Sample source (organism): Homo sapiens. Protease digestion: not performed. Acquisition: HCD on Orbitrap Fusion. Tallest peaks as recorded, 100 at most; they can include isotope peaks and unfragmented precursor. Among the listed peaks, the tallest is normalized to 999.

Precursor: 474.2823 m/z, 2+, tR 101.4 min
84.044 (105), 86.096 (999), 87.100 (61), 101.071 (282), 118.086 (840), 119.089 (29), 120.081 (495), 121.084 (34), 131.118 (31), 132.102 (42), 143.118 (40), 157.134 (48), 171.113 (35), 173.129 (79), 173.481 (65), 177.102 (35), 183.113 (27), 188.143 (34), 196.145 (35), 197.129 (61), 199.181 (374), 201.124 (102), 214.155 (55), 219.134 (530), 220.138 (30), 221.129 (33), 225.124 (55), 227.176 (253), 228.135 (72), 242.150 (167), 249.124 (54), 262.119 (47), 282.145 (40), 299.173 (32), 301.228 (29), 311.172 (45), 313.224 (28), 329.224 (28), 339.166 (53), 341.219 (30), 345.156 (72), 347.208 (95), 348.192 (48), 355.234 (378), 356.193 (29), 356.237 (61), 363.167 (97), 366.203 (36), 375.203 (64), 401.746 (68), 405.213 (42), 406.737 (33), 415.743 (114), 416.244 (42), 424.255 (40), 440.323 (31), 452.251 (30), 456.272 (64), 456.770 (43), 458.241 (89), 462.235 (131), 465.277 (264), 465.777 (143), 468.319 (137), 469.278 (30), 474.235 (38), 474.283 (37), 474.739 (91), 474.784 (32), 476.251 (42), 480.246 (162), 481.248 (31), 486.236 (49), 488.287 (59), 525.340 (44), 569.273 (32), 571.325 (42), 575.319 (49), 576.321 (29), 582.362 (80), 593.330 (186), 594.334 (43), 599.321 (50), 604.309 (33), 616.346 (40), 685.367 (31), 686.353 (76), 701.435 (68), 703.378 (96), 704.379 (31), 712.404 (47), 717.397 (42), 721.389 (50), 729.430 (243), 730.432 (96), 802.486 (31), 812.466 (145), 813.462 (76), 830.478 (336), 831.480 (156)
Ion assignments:
  118.086 y1
  219.134 y2
  366.203 y3
  480.246 y5
  593.330 y6
  721.389 y7
  227.176 b2
  355.234 b3
  468.319 b4
  525.340 b5
  582.362 b6
  729.430 b7
  830.478 b8
  201.124 y2-H2O
  348.192 y3-H2O
  405.213 y4-H2O
  462.235 y5-H2O
  575.319 y6-H2O
  703.378 y7-H2O
  712.404 b7-NH3
  812.466 b8-H2O
  199.181 a2
  440.323 a4
  701.435 a7
  802.486 a8
  465.277 precursor-H2O^2
  474.283 precursor^2
  143.118 int(LG-CO)
  171.113 int(LG)
  214.155 int(LQ-CO)
  221.129 int(FT-CO)
  228.135 int(LGG)
  242.150 int(LQ)
  249.124 int(FT)
  262.119 int(GGF)
  299.173 int(QLG)
  356.193 int(QLGG)
  363.167 int(GGFT)
  375.203 int(LGGF)
  84.044 immonium Q-NH3
  86.096 immonium L/I
  101.071 immonium Q
  120.081 immonium F
  87.100 immonium L/I iso1
  119.089 y1 iso1
  121.084 immonium F iso1
  220.138 y2 iso1
  356.237 b3 iso1
  465.777 precursor-H2O^2 iso1
  474.784 precursor^2 iso1
  481.248 y5 iso1
  576.321 y6-H2O iso1
  594.334 y6 iso1
  704.379 y7-H2O iso1
  730.432 b7 iso1
  831.480 b8 iso1
Likeliest peptide: ILQLGGFTV
Conf.: very high
PTMs: none; Chemical formula: C45H74N10O12; Theoretical neutral mass: 946.5488 Da; Explained intensity: 79%; Cleavages seen: 7 of 8; From protein: Nibrin (NBN, O60934); Position in protein: 132-140; Taxon: Homo sapiens; Order not fixed by the main ion series: none